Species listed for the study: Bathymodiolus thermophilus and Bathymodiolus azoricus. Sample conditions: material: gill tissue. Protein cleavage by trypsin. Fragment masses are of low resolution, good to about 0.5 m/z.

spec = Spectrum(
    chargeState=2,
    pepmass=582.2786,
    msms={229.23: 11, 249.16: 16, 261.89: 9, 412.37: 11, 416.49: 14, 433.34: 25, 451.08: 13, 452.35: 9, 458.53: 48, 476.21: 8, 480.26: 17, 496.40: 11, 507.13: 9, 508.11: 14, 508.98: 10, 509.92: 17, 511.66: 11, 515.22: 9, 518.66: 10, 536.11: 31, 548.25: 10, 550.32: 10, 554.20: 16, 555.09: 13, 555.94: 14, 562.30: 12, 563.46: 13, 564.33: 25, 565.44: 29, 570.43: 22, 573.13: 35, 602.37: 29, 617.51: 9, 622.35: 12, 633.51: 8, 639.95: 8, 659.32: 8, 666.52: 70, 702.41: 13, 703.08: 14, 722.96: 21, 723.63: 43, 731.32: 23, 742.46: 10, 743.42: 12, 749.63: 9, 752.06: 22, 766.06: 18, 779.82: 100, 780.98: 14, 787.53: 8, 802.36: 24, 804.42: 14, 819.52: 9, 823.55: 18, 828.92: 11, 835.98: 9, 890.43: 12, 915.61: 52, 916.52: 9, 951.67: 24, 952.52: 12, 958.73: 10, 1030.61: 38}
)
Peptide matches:
1) M[+15.9949]LLEVEALDD (0.95)
Mods: oxidation on M1
Mass error: -0.1 ppm
Cleavages seen: 5 of 9
Precursor neutral mass: 1162.543 Da
Residues whose order the peaks leave open: M1-V5
Assignments:
- 249.16: y2
- 433.34: y4
- 562.30: y5
- 602.37: b5
- 731.32: b6
- 802.36: b7
- 915.61: b8
- 1030.61: b9
- 573.13: p-18^2
- 916.52: b8 isotope